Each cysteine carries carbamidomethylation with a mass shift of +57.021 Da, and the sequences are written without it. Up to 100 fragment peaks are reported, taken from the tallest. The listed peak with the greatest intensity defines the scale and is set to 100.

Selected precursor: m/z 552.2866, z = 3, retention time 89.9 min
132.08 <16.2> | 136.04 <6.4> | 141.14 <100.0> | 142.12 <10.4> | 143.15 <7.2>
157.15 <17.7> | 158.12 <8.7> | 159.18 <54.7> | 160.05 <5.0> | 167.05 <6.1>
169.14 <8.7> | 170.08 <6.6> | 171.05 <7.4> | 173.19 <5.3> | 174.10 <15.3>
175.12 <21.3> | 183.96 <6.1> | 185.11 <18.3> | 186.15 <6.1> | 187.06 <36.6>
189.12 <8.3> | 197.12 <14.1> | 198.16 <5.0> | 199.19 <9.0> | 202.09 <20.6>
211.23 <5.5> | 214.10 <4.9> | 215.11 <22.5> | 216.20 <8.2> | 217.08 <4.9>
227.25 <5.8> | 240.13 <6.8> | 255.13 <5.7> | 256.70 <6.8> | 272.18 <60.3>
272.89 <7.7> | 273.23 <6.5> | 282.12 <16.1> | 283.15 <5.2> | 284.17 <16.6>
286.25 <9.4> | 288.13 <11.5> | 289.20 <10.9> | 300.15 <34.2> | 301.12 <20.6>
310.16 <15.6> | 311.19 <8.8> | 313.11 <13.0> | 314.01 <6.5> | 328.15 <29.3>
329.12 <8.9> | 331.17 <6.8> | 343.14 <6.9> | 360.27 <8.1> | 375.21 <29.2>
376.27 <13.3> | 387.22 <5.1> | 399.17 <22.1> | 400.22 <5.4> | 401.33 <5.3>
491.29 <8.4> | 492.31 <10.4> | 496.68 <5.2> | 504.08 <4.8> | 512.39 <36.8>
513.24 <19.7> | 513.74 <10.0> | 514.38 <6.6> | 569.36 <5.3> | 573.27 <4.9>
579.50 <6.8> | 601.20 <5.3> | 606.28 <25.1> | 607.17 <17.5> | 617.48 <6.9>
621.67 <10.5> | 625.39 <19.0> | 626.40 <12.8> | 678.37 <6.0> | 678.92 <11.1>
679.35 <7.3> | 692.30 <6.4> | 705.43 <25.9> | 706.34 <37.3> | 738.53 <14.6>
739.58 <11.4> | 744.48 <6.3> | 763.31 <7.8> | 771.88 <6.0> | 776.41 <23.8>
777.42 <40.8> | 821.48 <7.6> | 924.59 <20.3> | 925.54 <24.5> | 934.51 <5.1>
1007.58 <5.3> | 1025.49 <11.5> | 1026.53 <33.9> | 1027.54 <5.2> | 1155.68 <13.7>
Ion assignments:
mz,ion
175.12,y1
288.13,y2
375.21,y3
512.39,y4
256.70,y4++
625.39,y5
738.53,y6
924.59,y8
1025.49,y9
621.67,y11++
678.37,y12++
300.15,b2
157.15,y1-H2O
1007.58,y9-H2O
282.12,b2-H2O
272.18,a2
159.18,Imm-W
Leading candidate: LWNSETGELLHSLR [secure]
Modifications: none
Error: -5.7 ppm
Cleavages seen: 10 of 13
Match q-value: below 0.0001
Order taken from the database: L1-W2, S4-E5, G7-E8

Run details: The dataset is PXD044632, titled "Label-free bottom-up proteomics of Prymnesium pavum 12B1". This one is from Prymnesium parvum. The sample: strain: 12B1; material: lyophilized cell pellet; extract: tryptic peptides (urea/SDS lysate). Cleaved with trypsin. Fragmentation: HCD; instrument: Orbitrap Fusion. The fragment scans are low resolution (about ±0.5 m/z).